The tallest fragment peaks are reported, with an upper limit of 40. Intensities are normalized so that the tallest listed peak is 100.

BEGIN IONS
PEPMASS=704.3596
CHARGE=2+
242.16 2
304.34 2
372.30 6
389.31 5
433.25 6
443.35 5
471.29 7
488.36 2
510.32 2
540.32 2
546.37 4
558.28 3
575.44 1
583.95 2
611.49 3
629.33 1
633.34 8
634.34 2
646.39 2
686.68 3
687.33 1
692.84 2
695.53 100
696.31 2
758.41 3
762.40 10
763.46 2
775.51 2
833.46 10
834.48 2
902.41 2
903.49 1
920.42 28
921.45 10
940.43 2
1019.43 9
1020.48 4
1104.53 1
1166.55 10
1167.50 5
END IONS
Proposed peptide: QLFVSAESLEER
How sure: very high
Mods: none; Molecular formula: C61H98N16O22; Calculated mass: 1406.7042 Da; Bonds covered: 8 of 11; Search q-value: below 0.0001; Residues the ladder does not order: Q1-L2, E10-R12
Assigned peaks: b2 at 242.16; b3-NH3 at 372.30; b3 at 389.31; y3 at 433.25; b4-NH3 at 471.29; b4 at 488.36; y9(2+) at 510.32; y4 at 546.37; b5-NH3 at 558.28; y10(2+) at 583.95; b6-NH3 at 629.33; y5 at 633.34; y5 13C at 634.34; b6 at 646.39; precursor-H2O(2+) at 695.53; b7-NH3 at 758.41; y6 at 762.40; y6 13C at 763.46; b7 at 775.51; y7 at 833.46; y8-H2O at 902.41; y8 at 920.42; y8 13C at 921.45; y9 at 1019.43; y9 13C at 1020.48; y10 at 1166.55; y10 13C at 1167.50

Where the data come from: Species listed for the study: Bathymodiolus thermophilus and Bathymodiolus azoricus. Protein cleavage by trypsin. Low-resolution MS/MS; allow 0.5 m/z on fragment masses.